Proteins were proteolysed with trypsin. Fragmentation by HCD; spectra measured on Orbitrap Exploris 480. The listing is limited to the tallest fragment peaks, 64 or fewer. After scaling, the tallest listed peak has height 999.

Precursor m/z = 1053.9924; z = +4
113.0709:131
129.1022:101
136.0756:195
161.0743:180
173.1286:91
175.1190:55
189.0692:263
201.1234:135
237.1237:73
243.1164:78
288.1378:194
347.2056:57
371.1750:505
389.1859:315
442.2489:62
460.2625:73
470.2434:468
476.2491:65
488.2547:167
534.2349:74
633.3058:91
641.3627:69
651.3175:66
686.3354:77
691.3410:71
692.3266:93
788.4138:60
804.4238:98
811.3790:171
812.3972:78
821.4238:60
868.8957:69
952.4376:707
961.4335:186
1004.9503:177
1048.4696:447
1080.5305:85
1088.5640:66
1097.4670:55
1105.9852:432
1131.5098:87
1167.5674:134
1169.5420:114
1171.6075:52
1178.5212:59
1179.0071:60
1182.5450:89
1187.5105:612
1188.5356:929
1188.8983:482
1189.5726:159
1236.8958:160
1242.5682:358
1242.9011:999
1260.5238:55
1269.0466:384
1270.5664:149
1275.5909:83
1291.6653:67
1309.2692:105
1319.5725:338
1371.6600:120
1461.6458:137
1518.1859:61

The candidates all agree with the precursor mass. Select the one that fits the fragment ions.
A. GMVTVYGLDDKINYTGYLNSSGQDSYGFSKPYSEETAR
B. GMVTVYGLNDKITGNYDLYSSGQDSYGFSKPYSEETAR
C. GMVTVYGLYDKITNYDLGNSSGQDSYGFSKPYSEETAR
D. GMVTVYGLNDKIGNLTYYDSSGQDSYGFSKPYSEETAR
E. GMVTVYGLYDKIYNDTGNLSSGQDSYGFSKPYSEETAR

Candidate D: GMVTVYGLNDKIGNLTYYDSSGQDSYGFSKPYSEETAR.

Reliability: almost certain, 99%
Peak assignments:
136.0756,immonium Y
161.0743,a2
173.1286,VT-CO internal
175.1190,y1
189.0692,b2
201.1234,VT internal
288.1378,b3
347.2056,y3
371.1750,b4-H2O
389.1859,b4
460.2625,a5
470.2434,b5-H2O
476.2491,y4
488.2547,b5
633.3058,b6-H2O
651.3175,b6
686.3354,y12++
692.3266,y6
788.4138,b15++
811.3790,y14++
821.4238,b8
868.8957,y15++
952.4376,y8
961.4335,y17++
1004.9503,y18++
1048.4696,y19++
1080.5305,y9
1097.4670,y20-NH3++
1105.9852,y20++
1131.5098,y30+++
1167.5674,y10
1179.0071,y21-NH3++
1187.5105,y21++
1242.5682,y33+++
1242.9011,y33+++ isotope
1260.5238,y22-NH3++
1269.0466,y22++
1275.5909,y34+++
1291.6653,b12
1309.2692,y35+++
1319.5725,y23++
1371.6600,y12
1461.6458,y26++
1518.1859,y27++